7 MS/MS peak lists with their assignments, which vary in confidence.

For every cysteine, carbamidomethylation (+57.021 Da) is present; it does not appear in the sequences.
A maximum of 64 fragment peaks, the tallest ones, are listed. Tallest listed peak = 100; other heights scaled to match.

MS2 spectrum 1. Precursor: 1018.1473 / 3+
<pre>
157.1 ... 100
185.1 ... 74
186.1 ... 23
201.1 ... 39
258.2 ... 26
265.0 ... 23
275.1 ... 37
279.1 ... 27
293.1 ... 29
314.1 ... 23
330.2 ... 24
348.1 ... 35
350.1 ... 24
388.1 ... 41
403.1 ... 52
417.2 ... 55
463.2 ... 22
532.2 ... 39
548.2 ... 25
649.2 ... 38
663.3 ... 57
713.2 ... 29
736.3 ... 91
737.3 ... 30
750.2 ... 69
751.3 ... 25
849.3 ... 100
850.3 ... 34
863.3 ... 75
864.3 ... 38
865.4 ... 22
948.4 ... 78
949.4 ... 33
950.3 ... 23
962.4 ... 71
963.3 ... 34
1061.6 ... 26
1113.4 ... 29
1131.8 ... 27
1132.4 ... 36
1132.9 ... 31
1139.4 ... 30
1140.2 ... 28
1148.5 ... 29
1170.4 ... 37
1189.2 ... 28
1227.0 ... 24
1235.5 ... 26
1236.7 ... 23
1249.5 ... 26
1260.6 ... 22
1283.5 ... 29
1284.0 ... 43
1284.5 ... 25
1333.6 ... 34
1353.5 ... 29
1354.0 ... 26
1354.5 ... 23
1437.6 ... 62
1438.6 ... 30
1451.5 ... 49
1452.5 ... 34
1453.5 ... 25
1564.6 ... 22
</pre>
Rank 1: none found
Observed mass: 3051.420 Da

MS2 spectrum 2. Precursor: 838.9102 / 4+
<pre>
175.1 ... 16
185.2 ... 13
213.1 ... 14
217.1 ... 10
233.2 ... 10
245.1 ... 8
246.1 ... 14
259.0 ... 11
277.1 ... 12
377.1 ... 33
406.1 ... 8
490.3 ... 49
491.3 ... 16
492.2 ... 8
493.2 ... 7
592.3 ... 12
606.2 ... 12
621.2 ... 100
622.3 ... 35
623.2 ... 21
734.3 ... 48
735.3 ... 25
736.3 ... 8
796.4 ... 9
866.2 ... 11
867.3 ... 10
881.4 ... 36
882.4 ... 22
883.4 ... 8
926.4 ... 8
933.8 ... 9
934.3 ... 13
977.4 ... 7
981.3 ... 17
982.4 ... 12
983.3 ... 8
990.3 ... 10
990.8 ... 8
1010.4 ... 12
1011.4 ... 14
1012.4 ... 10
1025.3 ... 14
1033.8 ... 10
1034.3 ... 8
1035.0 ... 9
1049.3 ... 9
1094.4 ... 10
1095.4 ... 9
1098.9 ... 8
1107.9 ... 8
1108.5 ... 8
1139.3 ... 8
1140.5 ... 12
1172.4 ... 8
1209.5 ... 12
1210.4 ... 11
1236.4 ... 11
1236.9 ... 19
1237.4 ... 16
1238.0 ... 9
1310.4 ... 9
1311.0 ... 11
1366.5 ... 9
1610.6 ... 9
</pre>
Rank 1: VIE(me)HIMEDLDTNADKQLSFEEFIMLMAR, probability 55%; alternatively VIEHIME(me)DLDTNADKQLSFEEFIMLMAR, probability 30%
Taxon: Homo sapiens; Observed mass: 3351.612 Da
What each peak is, assuming the first:
<pre>
175.1 ... 16 "y1"
185.2 ... 13 "a2"
213.1 ... 14 "b2"
217.1 ... 10 "unknown"
233.2 ... 10 "unknown"
245.1 ... 8 "unknown"
246.1 ... 14 "y2"
259.0 ... 11 "unknown"
277.1 ... 12 "unknown"
377.1 ... 33 "y3"
406.1 ... 8 "unknown"
490.3 ... 49 "y4"
491.3 ... 16 "unknown"
492.2 ... 8 "unknown"
493.2 ... 7 "b4"
592.3 ... 12 "unknown"
606.2 ... 12 "b5"
621.2 ... 100 "y5"
622.3 ... 35 "y5 iso1"
623.2 ... 21 "unknown"
734.3 ... 48 "y6"
735.3 ... 25 "y6 iso1"
736.3 ... 8 "unknown"
796.4 ... 9 "unknown"
866.2 ... 11 "b7"
867.3 ... 10 "unknown"
881.4 ... 36 "y7"
882.4 ... 22 "y7 iso1"
883.4 ... 8 "unknown"
926.4 ... 8 "unknown"
933.8 ... 9 "unknown"
934.3 ... 13 "b16(2+)"
977.4 ... 7 "unknown"
981.3 ... 17 "b8"
982.4 ... 12 "b8 iso1"
983.3 ... 8 "unknown"
990.3 ... 10 "b17(2+)"
990.8 ... 8 "unknown"
1010.4 ... 12 "y8"
1011.4 ... 14 "unknown"
1012.4 ... 10 "unknown"
1025.3 ... 14 "unknown"
1033.8 ... 10 "b18(2+)"
1034.3 ... 8 "unknown"
1035.0 ... 9 "unknown"
1049.3 ... 9 "unknown"
1094.4 ... 10 "b9"
1095.4 ... 9 "unknown"
1098.9 ... 8 "unknown"
1107.9 ... 8 "b19(2+)"
1108.5 ... 8 "unknown"
1139.3 ... 8 "unknown"
1140.5 ... 12 "unknown"
1172.4 ... 8 "b20(2+)"
1209.5 ... 12 "b10"
1210.4 ... 11 "b10 iso1"
1236.4 ... 11 "unknown"
1236.9 ... 19 "b21(2+)"
1237.4 ... 16 "unknown"
1238.0 ... 9 "unknown"
1310.4 ... 9 "b11 or b22(2+)"
1311.0 ... 11 "unknown"
1366.5 ... 9 "b23(2+)"
1610.6 ... 9 "b14"
</pre>

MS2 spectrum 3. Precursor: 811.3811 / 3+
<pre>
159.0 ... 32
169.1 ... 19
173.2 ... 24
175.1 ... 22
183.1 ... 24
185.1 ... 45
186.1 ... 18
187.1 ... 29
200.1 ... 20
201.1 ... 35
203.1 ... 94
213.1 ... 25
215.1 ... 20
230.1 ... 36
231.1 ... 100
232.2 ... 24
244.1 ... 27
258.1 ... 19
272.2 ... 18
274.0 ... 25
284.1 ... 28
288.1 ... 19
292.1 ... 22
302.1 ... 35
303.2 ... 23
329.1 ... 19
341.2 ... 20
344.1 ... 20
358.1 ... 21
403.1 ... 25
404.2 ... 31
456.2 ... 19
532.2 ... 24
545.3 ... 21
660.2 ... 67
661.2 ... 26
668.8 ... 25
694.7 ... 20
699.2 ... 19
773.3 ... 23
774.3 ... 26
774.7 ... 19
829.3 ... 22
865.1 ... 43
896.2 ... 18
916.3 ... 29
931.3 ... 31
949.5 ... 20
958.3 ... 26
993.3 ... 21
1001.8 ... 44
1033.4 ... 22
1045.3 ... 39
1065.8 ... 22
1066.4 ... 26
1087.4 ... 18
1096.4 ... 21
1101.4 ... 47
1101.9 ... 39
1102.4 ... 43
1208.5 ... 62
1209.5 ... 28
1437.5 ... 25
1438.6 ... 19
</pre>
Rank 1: TEAESWYQTKYEE(me)LQQTAGR, probability 75%; alternatively TEAESWYQTKYE(me)ELQQTAGR, probability 10%
Taxon: Homo sapiens; Observed mass: 2431.121 Da
What each peak is, assuming the first:
<pre>
159.0 ... 32 "imm(W)"
169.1 ... 19 "unknown"
173.2 ... 24 "unknown"
175.1 ... 22 "y1"
183.1 ... 24 "unknown"
185.1 ... 45 "unknown"
186.1 ... 18 "unknown"
187.1 ... 29 "unknown"
200.1 ... 20 "unknown"
201.1 ... 35 "unknown"
203.1 ... 94 "a2"
213.1 ... 25 "b2-H2O"
215.1 ... 20 "y2-NH3"
230.1 ... 36 "unknown"
231.1 ... 100 "b2"
232.2 ... 24 "unknown"
244.1 ... 27 "unknown"
258.1 ... 19 "unknown"
272.2 ... 18 "unknown"
274.0 ... 25 "a3"
284.1 ... 28 "b3-H2O"
288.1 ... 19 "unknown"
292.1 ... 22 "unknown"
302.1 ... 35 "b3"
303.2 ... 23 "unknown"
329.1 ... 19 "unknown"
341.2 ... 20 "unknown"
344.1 ... 20 "unknown"
358.1 ... 21 "unknown"
403.1 ... 25 "a4"
404.2 ... 31 "y4"
456.2 ... 19 "unknown"
532.2 ... 24 "y5"
545.3 ... 21 "unknown"
660.2 ... 67 "y6"
661.2 ... 26 "y6 iso1"
668.8 ... 25 "y11(2+)"
694.7 ... 20 "b11(2+)"
699.2 ... 19 "unknown"
773.3 ... 23 "y7"
774.3 ... 26 "unknown"
774.7 ... 19 "unknown"
829.3 ... 22 "unknown"
865.1 ... 43 "y14(2+)"
896.2 ... 18 "unknown"
916.3 ... 29 "y8"
931.3 ... 31 "unknown"
949.5 ... 20 "unknown"
958.3 ... 26 "y15(2+)"
993.3 ... 21 "unknown"
1001.8 ... 44 "y16(2+)"
1033.4 ... 22 "unknown"
1045.3 ... 39 "y9"
1065.8 ... 22 "unknown"
1066.4 ... 26 "y17(2+)"
1087.4 ... 18 "unknown"
1096.4 ... 21 "b9"
1101.4 ... 47 "unknown"
1101.9 ... 39 "y18(2+)"
1102.4 ... 43 "unknown"
1208.5 ... 62 "y10"
1209.5 ... 28 "y10 iso1"
1437.5 ... 25 "y12"
1438.6 ... 19 "y12 iso1"
</pre>

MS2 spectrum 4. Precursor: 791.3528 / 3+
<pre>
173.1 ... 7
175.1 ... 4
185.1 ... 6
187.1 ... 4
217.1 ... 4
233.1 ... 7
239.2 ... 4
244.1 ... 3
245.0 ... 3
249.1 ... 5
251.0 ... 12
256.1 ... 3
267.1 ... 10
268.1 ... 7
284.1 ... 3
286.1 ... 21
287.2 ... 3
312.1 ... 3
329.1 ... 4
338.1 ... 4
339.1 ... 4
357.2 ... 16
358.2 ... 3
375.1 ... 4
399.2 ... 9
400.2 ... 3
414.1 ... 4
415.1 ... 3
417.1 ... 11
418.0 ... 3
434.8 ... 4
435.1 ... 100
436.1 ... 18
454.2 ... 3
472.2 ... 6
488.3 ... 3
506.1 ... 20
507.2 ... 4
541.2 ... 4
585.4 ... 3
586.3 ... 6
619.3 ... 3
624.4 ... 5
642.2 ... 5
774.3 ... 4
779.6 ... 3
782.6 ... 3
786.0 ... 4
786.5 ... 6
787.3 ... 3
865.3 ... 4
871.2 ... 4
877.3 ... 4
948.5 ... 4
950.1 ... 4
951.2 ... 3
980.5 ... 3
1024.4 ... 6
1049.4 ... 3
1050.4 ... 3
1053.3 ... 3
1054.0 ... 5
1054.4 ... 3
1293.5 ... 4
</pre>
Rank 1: HEFGDNTAGCTSAGPHFNPLSR, probability 90%
Explained intensity: 17%; Taxon: Homo sapiens; Observed mass: 2371.037 Da; Specificity: one end was not made by the enzyme
What each peak is:
<pre>
173.1 ... 7 "unknown"
175.1 ... 4 "y1"
185.1 ... 6 "unknown"
187.1 ... 4 "unknown"
217.1 ... 4 "unknown"
233.1 ... 7 "unknown"
239.2 ... 4 "a2"
244.1 ... 3 "y2-H2O"
245.0 ... 3 "y2-NH3"
249.1 ... 5 "b2-H2O"
251.0 ... 12 "unknown"
256.1 ... 3 "unknown"
267.1 ... 10 "b2"
268.1 ... 7 "unknown"
284.1 ... 3 "unknown"
286.1 ... 21 "unknown"
287.2 ... 3 "unknown"
312.1 ... 3 "unknown"
329.1 ... 4 "unknown"
338.1 ... 4 "unknown"
339.1 ... 4 "unknown"
357.2 ... 16 "y3-H2O"
358.2 ... 3 "unknown"
375.1 ... 4 "unknown"
399.2 ... 9 "unknown"
400.2 ... 3 "unknown"
414.1 ... 4 "b3"
415.1 ... 3 "unknown"
417.1 ... 11 "unknown"
418.0 ... 3 "unknown"
434.8 ... 4 "unknown"
435.1 ... 100 "unknown"
436.1 ... 18 "unknown"
454.2 ... 3 "y4-H2O"
472.2 ... 6 "y4"
488.3 ... 3 "unknown"
506.1 ... 20 "unknown"
507.2 ... 4 "unknown"
541.2 ... 4 "unknown"
585.4 ... 3 "unknown"
586.3 ... 6 "unknown"
619.3 ... 3 "unknown"
624.4 ... 5 "unknown"
642.2 ... 5 "y12(2+)"
774.3 ... 4 "unknown"
779.6 ... 3 "unknown"
782.6 ... 3 "unknown"
786.0 ... 4 "unknown"
786.5 ... 6 "y15(2+)"
787.3 ... 3 "unknown"
865.3 ... 4 "unknown"
871.2 ... 4 "unknown"
877.3 ... 4 "unknown"
948.5 ... 4 "unknown"
950.1 ... 4 "unknown"
951.2 ... 3 "unknown"
980.5 ... 3 "unknown"
1024.4 ... 6 "y9"
1049.4 ... 3 "unknown"
1050.4 ... 3 "unknown"
1053.3 ... 3 "unknown"
1054.0 ... 5 "unknown"
1054.4 ... 3 "unknown"
1293.5 ... 4 "unknown"
</pre>

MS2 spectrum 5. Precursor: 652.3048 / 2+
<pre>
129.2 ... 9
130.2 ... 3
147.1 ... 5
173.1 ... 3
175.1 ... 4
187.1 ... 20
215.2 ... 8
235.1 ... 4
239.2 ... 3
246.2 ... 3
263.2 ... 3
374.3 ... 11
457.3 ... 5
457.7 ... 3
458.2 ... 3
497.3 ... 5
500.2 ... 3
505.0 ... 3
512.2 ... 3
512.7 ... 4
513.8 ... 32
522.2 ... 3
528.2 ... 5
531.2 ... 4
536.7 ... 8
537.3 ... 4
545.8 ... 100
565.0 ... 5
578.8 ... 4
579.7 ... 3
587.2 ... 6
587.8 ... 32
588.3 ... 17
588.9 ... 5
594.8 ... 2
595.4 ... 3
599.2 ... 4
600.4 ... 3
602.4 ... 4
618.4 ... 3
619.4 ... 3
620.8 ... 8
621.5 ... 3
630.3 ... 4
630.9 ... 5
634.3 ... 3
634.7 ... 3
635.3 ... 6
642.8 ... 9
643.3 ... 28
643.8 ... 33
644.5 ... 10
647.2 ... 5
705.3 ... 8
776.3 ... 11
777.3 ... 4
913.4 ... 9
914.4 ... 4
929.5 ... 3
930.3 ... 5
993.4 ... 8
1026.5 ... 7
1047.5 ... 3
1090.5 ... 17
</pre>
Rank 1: DFQHASEDARK, probability 99%
Explained intensity: 21%; Taxon: Homo sapiens; Observed mass: 1302.595 Da; Specificity: one end was not made by the enzyme
What each peak is:
<pre>
129.2 ... 9 "y1-H2O"
130.2 ... 3 "unknown"
147.1 ... 5 "y1"
173.1 ... 3 "unknown"
175.1 ... 4 "unknown"
187.1 ... 20 "unknown"
215.2 ... 8 "unknown"
235.1 ... 4 "a2"
239.2 ... 3 "unknown"
246.2 ... 3 "unknown"
263.2 ... 3 "b2"
374.3 ... 11 "y3"
457.3 ... 5 "unknown"
457.7 ... 3 "unknown"
458.2 ... 3 "unknown"
497.3 ... 5 "unknown"
500.2 ... 3 "a4"
505.0 ... 3 "unknown"
512.2 ... 3 "unknown"
512.7 ... 4 "unknown"
513.8 ... 32 "unknown"
522.2 ... 3 "unknown"
528.2 ... 5 "b4"
531.2 ... 4 "unknown"
536.7 ... 8 "unknown"
537.3 ... 4 "unknown"
545.8 ... 100 "unknown"
565.0 ... 5 "unknown"
578.8 ... 4 "unknown"
579.7 ... 3 "unknown"
587.2 ... 6 "unknown"
587.8 ... 32 "unknown"
588.3 ... 17 "unknown"
588.9 ... 5 "unknown"
594.8 ... 2 "y10(2+)"
595.4 ... 3 "unknown"
599.2 ... 4 "b5"
600.4 ... 3 "unknown"
602.4 ... 4 "unknown"
618.4 ... 3 "unknown"
619.4 ... 3 "unknown"
620.8 ... 8 "unknown"
621.5 ... 3 "unknown"
630.3 ... 4 "unknown"
630.9 ... 5 "unknown"
634.3 ... 3 "unknown"
634.7 ... 3 "unknown"
635.3 ... 6 "unknown"
642.8 ... 9 "unknown"
643.3 ... 28 "parent-H2O(2+)"
643.8 ... 33 "unknown"
644.5 ... 10 "unknown"
647.2 ... 5 "unknown"
705.3 ... 8 "y6"
776.3 ... 11 "y7"
777.3 ... 4 "y7 iso1"
913.4 ... 9 "y8"
914.4 ... 4 "y8 iso1"
929.5 ... 3 "unknown"
930.3 ... 5 "b8"
993.4 ... 8 "unknown"
1026.5 ... 7 "unknown"
1047.5 ... 3 "unknown"
1090.5 ... 17 "unknown"
</pre>

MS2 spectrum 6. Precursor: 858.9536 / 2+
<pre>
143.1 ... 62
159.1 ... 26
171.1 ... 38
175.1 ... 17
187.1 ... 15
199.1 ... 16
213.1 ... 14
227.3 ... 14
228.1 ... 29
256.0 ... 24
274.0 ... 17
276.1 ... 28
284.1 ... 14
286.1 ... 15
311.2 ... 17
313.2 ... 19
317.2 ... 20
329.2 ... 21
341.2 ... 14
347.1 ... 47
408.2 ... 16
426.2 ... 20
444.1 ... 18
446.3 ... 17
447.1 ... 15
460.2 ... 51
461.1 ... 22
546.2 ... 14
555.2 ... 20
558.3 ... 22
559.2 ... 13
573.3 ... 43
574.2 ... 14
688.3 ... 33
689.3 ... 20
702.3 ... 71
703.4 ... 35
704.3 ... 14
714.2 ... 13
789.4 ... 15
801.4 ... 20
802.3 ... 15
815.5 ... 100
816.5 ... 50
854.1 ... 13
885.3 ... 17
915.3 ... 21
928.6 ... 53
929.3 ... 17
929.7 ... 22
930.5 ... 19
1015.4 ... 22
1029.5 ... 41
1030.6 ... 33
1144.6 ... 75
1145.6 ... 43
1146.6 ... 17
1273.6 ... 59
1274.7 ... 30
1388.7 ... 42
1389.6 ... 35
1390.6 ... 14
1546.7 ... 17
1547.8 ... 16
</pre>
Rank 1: GLGTDEDTLIEILASR(me), probability 50%; alternatively GLGTDEDTLIE(me)ILASR, probability 25%
Observed mass: 1715.893 Da
What each peak is, assuming the first:
<pre>
143.1 ... 62 "a2"
159.1 ... 26 "unknown"
171.1 ... 38 "b2"
175.1 ... 17 "unknown"
187.1 ... 15 "unknown"
199.1 ... 16 "unknown"
213.1 ... 14 "unknown"
227.3 ... 14 "unknown"
228.1 ... 29 "b3"
256.0 ... 24 "unknown"
274.0 ... 17 "unknown"
276.1 ... 28 "y2"
284.1 ... 14 "unknown"
286.1 ... 15 "unknown"
311.2 ... 17 "b4-H2O"
313.2 ... 19 "unknown"
317.2 ... 20 "unknown"
329.2 ... 21 "b4"
341.2 ... 14 "unknown"
347.1 ... 47 "y3"
408.2 ... 16 "unknown"
426.2 ... 20 "b5-H2O"
444.1 ... 18 "b5"
446.3 ... 17 "unknown"
447.1 ... 15 "unknown"
460.2 ... 51 "y4"
461.1 ... 22 "y4 iso1"
546.2 ... 14 "unknown"
555.2 ... 20 "b6-H2O"
558.3 ... 22 "unknown"
559.2 ... 13 "unknown"
573.3 ... 43 "y5"
574.2 ... 14 "y5 iso1"
688.3 ... 33 "b7"
689.3 ... 20 "unknown"
702.3 ... 71 "y6"
703.4 ... 35 "y6 iso1"
704.3 ... 14 "unknown"
714.2 ... 13 "unknown"
789.4 ... 15 "unknown"
801.4 ... 20 "unknown"
802.3 ... 15 "unknown"
815.5 ... 100 "y7"
816.5 ... 50 "y7 iso1"
854.1 ... 13 "unknown"
885.3 ... 17 "unknown"
915.3 ... 21 "unknown"
928.6 ... 53 "y8"
929.3 ... 17 "unknown"
929.7 ... 22 "unknown"
930.5 ... 19 "unknown"
1015.4 ... 22 "b10"
1029.5 ... 41 "y9"
1030.6 ... 33 "y9 iso1"
1144.6 ... 75 "y10"
1145.6 ... 43 "y10 iso1"
1146.6 ... 17 "unknown"
1273.6 ... 59 "y11"
1274.7 ... 30 "y11 iso1"
1388.7 ... 42 "y12"
1389.6 ... 35 "y12 iso1"
1390.6 ... 14 "unknown"
1546.7 ... 17 "y14"
1547.8 ... 16 "y14 iso1"
</pre>

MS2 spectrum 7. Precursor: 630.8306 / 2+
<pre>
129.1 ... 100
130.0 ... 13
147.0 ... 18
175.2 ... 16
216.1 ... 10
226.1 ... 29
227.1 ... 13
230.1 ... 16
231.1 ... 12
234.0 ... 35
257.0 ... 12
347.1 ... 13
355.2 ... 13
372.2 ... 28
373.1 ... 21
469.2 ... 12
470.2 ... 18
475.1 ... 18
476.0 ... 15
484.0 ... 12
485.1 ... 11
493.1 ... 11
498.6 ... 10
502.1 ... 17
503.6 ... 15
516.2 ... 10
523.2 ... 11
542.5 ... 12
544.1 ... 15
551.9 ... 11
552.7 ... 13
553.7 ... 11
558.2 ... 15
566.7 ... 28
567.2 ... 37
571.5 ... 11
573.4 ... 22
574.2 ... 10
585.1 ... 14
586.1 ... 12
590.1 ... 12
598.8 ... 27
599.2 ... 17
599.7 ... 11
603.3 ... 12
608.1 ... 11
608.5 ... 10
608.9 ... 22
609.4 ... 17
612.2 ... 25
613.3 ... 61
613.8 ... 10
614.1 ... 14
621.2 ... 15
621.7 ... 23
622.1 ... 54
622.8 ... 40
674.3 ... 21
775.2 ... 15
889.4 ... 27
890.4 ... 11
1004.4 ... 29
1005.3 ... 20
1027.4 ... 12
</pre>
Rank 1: GAKDNTAQQISK, probability 99%
Explained intensity: 42%; Taxon: Homo sapiens; Observed mass: 1259.647 Da; Specificity: one end was not made by the enzyme
What each peak is:
<pre>
129.1 ... 100 "b2 or y1-H2O"
130.0 ... 13 "unknown"
147.0 ... 18 "y1"
175.2 ... 16 "unknown"
216.1 ... 10 "y2-H2O"
226.1 ... 29 "unknown"
227.1 ... 13 "unknown"
230.1 ... 16 "unknown"
231.1 ... 12 "unknown"
234.0 ... 35 "y2"
257.0 ... 12 "b3"
347.1 ... 13 "y3"
355.2 ... 13 "unknown"
372.2 ... 28 "b4"
373.1 ... 21 "unknown"
469.2 ... 12 "b5-NH3"
470.2 ... 18 "unknown"
475.1 ... 18 "y4"
476.0 ... 15 "unknown"
484.0 ... 12 "unknown"
485.1 ... 11 "unknown"
493.1 ... 11 "unknown"
498.6 ... 10 "unknown"
502.1 ... 17 "unknown"
503.6 ... 15 "unknown"
516.2 ... 10 "unknown"
523.2 ... 11 "unknown"
542.5 ... 12 "unknown"
544.1 ... 15 "unknown"
551.9 ... 11 "unknown"
552.7 ... 13 "unknown"
553.7 ... 11 "unknown"
558.2 ... 15 "unknown"
566.7 ... 28 "unknown"
567.2 ... 37 "y10(2+)"
571.5 ... 11 "unknown"
573.4 ... 22 "unknown"
574.2 ... 10 "unknown"
585.1 ... 14 "unknown"
586.1 ... 12 "unknown"
590.1 ... 12 "unknown"
598.8 ... 27 "unknown"
599.2 ... 17 "unknown"
599.7 ... 11 "unknown"
603.3 ... 12 "y5"
608.1 ... 11 "unknown"
608.5 ... 10 "unknown"
608.9 ... 22 "unknown"
609.4 ... 17 "unknown"
612.2 ... 25 "unknown"
613.3 ... 61 "unknown"
613.8 ... 10 "unknown"
614.1 ... 14 "unknown"
621.2 ... 15 "unknown"
621.7 ... 23 "unknown"
622.1 ... 54 "parent-H2O(2+)"
622.8 ... 40 "parent-NH3(2+)"
674.3 ... 21 "y6"
775.2 ... 15 "y7"
889.4 ... 27 "y8"
890.4 ... 11 "y8 iso1"
1004.4 ... 29 "y9"
1005.3 ... 20 "y9 iso1"
1027.4 ... 12 "b10"
</pre>

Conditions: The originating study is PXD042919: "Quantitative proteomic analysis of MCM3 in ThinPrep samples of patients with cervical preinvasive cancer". Taxon: Homo sapiens. The proteins had been digested by trypsin. Fragment tolerance: 0.5 m/z.